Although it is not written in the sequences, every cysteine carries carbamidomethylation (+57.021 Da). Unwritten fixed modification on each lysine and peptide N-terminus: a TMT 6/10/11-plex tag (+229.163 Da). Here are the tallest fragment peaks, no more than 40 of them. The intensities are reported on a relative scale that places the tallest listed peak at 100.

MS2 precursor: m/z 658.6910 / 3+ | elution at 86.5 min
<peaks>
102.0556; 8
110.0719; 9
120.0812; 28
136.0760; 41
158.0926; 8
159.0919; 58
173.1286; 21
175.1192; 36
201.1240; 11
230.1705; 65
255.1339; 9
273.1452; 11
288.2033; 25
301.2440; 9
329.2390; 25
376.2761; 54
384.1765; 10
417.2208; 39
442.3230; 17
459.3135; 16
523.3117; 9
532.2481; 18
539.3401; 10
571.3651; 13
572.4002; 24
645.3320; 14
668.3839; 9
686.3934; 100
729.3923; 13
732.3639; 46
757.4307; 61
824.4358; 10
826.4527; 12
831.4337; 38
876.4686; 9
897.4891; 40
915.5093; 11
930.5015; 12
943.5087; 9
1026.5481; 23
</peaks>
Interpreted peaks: 175.12 y1 +R, 417.22 y3 +NQ, 532.25 y4 +D, 645.33 y5 +L, 732.36 y6 +S, 831.43 y7 +V, 930.50 y8 +V, 329.24 b1 +V, 442.32 b2 +L, 571.37 b3 +E, 686.39 b4 +D, 757.43 b5 +A, 943.51 b6 +W, 158.09 y1-NH3, 668.38 b4-H2O, 1026.55 b7-H2O, 301.24 a1, 915.51 a6, 173.13 internal TV-CO, 201.12 internal TV, 102.06 imm E, 159.09 imm W, 230.17 tag ion
Peptide: VLEDAWTVVSLDNQR (prob. 99%)
Modifications: only the fixed ones
Molecular formula: C84[13C]4H141N22[15N]O28
Calculated monoisotopic mass: 1973.0421 Da
Precursor error: +4.6 ppm
Share of listed intensity explained: 66%
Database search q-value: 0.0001
Protein: Methionine aminopeptidase 1D, mitochondrial (Metap1d, Q9CPW9)
Location: 296-310
Species: Mus musculus
Residues whose order the peaks leave open: N13-Q14

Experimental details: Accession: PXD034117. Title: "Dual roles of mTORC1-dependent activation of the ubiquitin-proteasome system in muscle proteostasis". Sample species: Mus musculus. The sample: material: skeletal muscle. Peptides were generated by digestion with trypsin. The data come from Q Exactive HF.